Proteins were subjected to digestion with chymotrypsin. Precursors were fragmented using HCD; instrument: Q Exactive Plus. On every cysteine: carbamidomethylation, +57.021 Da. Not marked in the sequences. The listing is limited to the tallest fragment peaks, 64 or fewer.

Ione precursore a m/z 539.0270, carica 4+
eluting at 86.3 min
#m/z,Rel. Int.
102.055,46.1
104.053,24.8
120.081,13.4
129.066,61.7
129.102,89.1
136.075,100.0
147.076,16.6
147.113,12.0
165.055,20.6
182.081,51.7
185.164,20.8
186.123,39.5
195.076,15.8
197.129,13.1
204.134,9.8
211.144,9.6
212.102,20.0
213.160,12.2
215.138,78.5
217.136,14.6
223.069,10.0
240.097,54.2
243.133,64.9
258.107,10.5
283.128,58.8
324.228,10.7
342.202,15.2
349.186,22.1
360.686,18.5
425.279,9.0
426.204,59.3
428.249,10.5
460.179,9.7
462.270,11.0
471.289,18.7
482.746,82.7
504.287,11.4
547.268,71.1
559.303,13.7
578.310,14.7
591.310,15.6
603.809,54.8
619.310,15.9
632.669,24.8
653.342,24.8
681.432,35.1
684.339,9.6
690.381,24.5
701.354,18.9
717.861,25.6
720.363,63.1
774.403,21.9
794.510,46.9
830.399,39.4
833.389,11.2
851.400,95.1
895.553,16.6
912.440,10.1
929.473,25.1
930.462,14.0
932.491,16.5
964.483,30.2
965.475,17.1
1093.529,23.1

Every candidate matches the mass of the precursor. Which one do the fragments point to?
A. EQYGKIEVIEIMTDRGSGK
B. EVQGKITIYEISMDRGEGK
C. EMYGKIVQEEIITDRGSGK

A
Matched b and y ions: 20 for A, 2 for B and 6 for C.

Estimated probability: 0.99
Explained peaks:
y1 147.11
y2 204.13
y5 504.29
y6 619.31
y7 720.36
y7++ 360.69
y8 851.40
y8++ 426.20
y9 964.48
y9++ 482.75
y10 1093.53
y10++ 547.27
y11++ 603.81
y12++ 653.34
y13++ 717.86
y14++ 774.40
y15+++ 559.30
y16+++ 578.31
y17+++ 632.67
b2 258.11
y1-H2O 129.10
y2-H2O 186.12
y8-H2O 833.39
b2-H2O 240.10
b4-H2O 460.18
b6-H2O 701.35
b7-H2O 830.40
b8-H2O 929.47
b8-NH3 930.46
a1 102.06
int VI-CO 185.16
int VI 213.16
int IE-CO 215.14
int IE 243.13
int IEV 342.20
int YGK 349.19
int GKIE 428.25
int YGKI 462.27
imm(M) 104.05
imm(Y) 136.08